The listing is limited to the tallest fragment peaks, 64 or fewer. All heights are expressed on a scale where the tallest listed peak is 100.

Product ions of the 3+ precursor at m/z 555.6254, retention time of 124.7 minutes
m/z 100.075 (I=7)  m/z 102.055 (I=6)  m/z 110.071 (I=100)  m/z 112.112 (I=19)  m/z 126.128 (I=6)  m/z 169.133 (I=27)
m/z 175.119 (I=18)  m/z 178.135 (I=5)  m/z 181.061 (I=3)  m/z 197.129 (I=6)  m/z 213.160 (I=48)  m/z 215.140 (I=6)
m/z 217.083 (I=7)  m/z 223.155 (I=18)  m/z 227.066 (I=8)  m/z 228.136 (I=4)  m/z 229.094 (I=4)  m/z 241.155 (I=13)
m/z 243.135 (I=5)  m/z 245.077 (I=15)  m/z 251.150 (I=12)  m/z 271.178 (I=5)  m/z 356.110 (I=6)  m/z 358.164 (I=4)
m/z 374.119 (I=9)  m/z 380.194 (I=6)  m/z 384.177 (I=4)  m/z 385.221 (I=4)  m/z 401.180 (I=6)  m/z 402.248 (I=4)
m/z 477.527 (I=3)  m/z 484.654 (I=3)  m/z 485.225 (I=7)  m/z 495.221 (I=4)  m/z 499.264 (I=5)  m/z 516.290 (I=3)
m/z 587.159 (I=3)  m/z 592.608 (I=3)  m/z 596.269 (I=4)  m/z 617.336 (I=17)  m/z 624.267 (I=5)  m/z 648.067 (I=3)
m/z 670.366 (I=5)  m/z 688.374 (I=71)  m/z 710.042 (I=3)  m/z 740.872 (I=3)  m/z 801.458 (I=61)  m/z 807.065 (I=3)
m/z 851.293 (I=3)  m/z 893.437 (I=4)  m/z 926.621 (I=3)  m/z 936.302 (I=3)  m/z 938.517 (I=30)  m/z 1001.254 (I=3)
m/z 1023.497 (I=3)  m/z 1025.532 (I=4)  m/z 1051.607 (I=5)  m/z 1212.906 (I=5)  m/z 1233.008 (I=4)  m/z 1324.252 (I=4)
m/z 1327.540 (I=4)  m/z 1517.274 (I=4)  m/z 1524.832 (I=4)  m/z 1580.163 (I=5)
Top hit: [+26.0157]-TLEDELHIATNNLR, favoured, 70%
Measured neutral mass: 1663.854 Da
Peak annotations: 110.071 = immonium H; 688.374 = y6; 801.458 = y7; 213.160 = a2; 938.517 = y8; 175.119 = y1; 223.155 = int. LH-CO; 617.336 = y5; 245.077 = int. ED; 241.155 = b2; 251.150 = int. LH; 374.119 = int. EDE; 227.066 = int. ED-H2O; 485.225 = b4; 100.075 = a1; 217.083 = int. ED-CO; 356.110 = int. EDE-H2O; 215.140 = int. LE-CO; 380.194 = int. ELH; 401.180 = int. ATNN; 102.055 = immonium E; 1051.607 = y9; 499.264 = y4-NH3; 670.366 = y6-H2O; 271.178 = y2-NH3; 243.135 = int. LE; 495.221 = int. DELH; 229.094 = int. NN; 228.136 = int. NL; 385.221 = y3-NH3; 358.164 = int. LED; 402.248 = y3; 516.290 = y4

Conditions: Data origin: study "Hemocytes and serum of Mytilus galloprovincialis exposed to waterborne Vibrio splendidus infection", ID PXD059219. The sample was taken from Mytilus galloprovincialis. Hemolymph pools centrifuged into hemocytes and serum; urea/thiourea/CHAPS lysis, acetone precipitation, TCEP/IAA, trypsin digestion; TMT-10plex labelling (5 control, 5 infected), high-pH reversed-phase fractionation into 8 fractions; nanoLC-MS/MS on LTQ-Orbitrap Elite. Sample details: run type: fraction series; material: hemocytes; tmt mix: 5 control and 5 Vibrio splendidus infected pools; fraction: high pH fraction 1. Digested with trypsin. Instrument for these spectra: LTQ Orbitrap Elite.